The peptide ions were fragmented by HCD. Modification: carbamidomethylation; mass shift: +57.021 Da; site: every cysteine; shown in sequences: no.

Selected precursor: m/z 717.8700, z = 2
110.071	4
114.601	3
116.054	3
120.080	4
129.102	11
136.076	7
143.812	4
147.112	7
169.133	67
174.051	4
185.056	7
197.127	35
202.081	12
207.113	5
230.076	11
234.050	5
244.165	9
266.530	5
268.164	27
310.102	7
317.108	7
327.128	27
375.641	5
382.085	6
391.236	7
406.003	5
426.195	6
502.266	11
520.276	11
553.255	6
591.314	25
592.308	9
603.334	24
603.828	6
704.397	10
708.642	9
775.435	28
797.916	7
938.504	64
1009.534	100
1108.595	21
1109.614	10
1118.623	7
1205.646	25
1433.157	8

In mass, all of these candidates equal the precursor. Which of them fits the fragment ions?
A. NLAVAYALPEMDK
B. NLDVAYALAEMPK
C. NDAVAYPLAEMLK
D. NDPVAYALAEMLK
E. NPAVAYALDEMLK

Option D, NDPVAYALAEMLK. A count of matched b and y ions gives 1 for A, 2 for B, 8 for C, 14 for D and 3 for E.

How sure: 0.99
Explained peaks:
129.102  y1-H2O
136.076  Y immonium
147.112  y1
169.133  internal PV-CO
197.127  internal PV
202.081  a2
230.076  b2
268.164  internal PVA
310.102  b3-NH3
327.128  b3
391.236  y3
426.195  b4
502.266  y4-H2O
520.276  y4
591.314  y5
603.334  y11²⁺
704.397  y6
775.435  y7
938.504  y8
1009.534  y9
1108.595  y10
1205.646  y11